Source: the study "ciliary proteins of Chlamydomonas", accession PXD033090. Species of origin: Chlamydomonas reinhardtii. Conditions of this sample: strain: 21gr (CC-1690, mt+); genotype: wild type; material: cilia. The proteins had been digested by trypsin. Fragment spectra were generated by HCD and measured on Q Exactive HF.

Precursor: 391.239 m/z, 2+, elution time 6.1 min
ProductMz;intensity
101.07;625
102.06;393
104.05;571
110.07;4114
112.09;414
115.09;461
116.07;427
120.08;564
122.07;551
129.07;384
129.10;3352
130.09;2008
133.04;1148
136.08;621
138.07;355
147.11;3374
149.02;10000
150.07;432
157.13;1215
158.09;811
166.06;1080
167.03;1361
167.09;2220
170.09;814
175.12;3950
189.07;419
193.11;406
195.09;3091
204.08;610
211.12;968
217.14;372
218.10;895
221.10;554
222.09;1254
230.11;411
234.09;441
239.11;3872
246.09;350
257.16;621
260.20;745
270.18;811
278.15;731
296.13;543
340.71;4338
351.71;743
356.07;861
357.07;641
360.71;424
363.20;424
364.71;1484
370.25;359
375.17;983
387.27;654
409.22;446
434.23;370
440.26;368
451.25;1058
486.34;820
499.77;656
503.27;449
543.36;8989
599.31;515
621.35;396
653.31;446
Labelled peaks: 110.07 = imm H, 112.09 = imm R-17, 158.09 = y1-17, 175.12 = y1, 211.12 = a2, 221.10 = b2-18, 239.11 = b2, 257.16 = y2-17, 270.18 = internal GVL, 296.13 = b3, 340.71 = y6^2+, 370.25 = y3-17, 387.27 = y3, 486.34 = y4, 543.36 = y5
Best candidate: THGVLVR [99%]
PTMs: none; Backbone bonds with an ion: 5 of 6; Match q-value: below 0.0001; Protein match: Right handed beta helix domain-containing protein (CHLRE_17g731500v5, A0A2K3CR08); Taxon: Chlamydomonas reinhardtii; Residues the ladder does not order: L5-V6